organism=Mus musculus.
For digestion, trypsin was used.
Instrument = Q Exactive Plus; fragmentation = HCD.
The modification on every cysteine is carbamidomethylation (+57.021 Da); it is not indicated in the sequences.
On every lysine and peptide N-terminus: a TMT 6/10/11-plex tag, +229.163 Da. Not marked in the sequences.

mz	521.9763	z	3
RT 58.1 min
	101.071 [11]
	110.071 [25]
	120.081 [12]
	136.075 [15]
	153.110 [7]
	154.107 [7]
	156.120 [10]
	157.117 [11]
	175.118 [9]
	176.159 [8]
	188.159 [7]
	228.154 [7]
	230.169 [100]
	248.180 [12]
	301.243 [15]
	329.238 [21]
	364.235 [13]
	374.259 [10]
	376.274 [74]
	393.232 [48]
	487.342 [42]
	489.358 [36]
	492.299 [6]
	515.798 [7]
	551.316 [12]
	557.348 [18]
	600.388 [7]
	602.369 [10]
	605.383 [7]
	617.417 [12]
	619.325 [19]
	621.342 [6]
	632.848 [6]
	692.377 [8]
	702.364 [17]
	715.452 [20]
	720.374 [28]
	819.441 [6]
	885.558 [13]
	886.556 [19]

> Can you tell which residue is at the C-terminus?
Lysine, i.e. K.

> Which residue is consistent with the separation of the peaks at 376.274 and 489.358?
That is a gap of 113.084, so it matches leucine or isoleucine (L/I) (residue mass 113.084).

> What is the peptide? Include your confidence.
YPETVQQLK
Certainty: high

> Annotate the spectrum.
376.274 y1 | 489.358 y2 | 617.417 y3 | 393.232 b1 | 619.325 b3 | 720.374 b4 | 819.441 b5 | 600.388 y3-NH3 | 702.364 b4-H2O | 692.377 a4 | 101.071 imm Q | 136.075 imm Y | 230.169 whole tag

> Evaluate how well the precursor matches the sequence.
That is an error of -0.2 ppm, since the calculated m/z is 521.9764.

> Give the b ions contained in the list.
b1, b3, b4 and b5.